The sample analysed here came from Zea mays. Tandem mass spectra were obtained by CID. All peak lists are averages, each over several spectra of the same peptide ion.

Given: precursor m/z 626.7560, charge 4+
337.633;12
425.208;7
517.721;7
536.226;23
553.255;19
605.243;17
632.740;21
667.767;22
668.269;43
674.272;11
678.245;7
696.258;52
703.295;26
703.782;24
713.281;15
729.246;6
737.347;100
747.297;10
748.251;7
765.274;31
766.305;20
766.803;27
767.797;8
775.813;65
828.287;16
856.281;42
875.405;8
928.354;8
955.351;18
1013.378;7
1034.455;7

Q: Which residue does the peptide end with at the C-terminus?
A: Arginine, i.e. R.

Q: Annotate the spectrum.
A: 425.208 (y(3) +YSR) | 737.347 (y(6) +PTN) | 1034.455 (y(8) +C[+57.0215]H) | 517.721 (y(8)++) | 667.767 (y(11)++ +AND) | 703.295 (y(12)++ +A) | 536.226 (b(4)) | 696.258 (b(5) +C[+57.0215]) | 856.281 (b(6) +C[+57.0215]) | 955.351 (b(7) +V) | 766.305 (y(14)-H2O++) | 766.803 (y(14)-NH3++) | 668.269 (a(5)) | 828.287 (a(6))

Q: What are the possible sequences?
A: {"KDEYC[+57.0215]C[+57.0215]VGSAANDC[+57.0215]HPTNYSR": 0.99}

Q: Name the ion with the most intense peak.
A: The m/z 737.347 peak is y(6), meaning the last 6 residues (PTNYSR), charge 1+.

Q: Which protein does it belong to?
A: Zeamatin (Zlp, P33679), residues 172 to 192.